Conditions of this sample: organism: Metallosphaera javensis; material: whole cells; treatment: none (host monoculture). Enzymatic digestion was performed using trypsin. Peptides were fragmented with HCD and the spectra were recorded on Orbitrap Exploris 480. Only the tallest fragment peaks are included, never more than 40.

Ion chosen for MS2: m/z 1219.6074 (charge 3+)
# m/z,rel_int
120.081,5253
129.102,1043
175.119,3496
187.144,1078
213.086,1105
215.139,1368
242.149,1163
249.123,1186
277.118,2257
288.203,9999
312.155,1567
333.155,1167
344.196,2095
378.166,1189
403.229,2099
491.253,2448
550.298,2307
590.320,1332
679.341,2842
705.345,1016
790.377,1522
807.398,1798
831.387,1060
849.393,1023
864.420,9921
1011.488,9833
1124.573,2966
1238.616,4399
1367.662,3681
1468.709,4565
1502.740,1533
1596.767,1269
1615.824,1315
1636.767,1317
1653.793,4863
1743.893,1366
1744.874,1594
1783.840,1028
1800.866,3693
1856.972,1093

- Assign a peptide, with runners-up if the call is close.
  LTFEVDGSVDKPDVIGAIFGQTENLFGQEFDLR
Match confidence: confident, 99%

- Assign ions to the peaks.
  288.203 (y2); 864.420 (y7); 1011.488 (y8); 120.081 (F immonium); 1653.793 (y14); 1468.709 (y12); 1238.616 (y10); 1800.866 (y15); 1367.662 (y11); 175.119 (y1); 1124.573 (y9); 679.341 (y5); 491.253 (b4); 550.298 (y4); 277.118 (internal FE); 403.229 (y3); 344.196 (b3-H2O); 807.398 (y6); 312.155 (internal PDV); 1502.740 (b14); 790.377 (y6-NH3); 215.139 (b2); 1743.893 (b17); 590.320 (b5); 1636.767 (y14-NH3); 1615.824 (b15); 1596.767 (y13); 378.166 (internal TFE); 249.123 (internal TF); 333.155 (internal FGQ); 242.149 (internal IGA); 213.086 (internal PD); 1856.972 (b18); 187.144 (a2); 831.387 (b8-H2O); 1783.840 (y15-NH3); 849.393 (b8); 705.345 (b6)

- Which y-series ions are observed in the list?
  y1, y2, y3, y4, y5, y6, y7, y8, y9, y10, y11, y12, y13, y14 and y15.

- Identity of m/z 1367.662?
  The peak at m/z 1367.662 is assigned to y11, which represents the last 11 residues (ENLFGQEFDLR), charge 1+.

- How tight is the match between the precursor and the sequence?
  The m/z should be 1219.6088 in theory, so the error is -1.2 ppm.

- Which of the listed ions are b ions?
  b2, b4, b5, b6, b8, b14, b15, b17 and b18.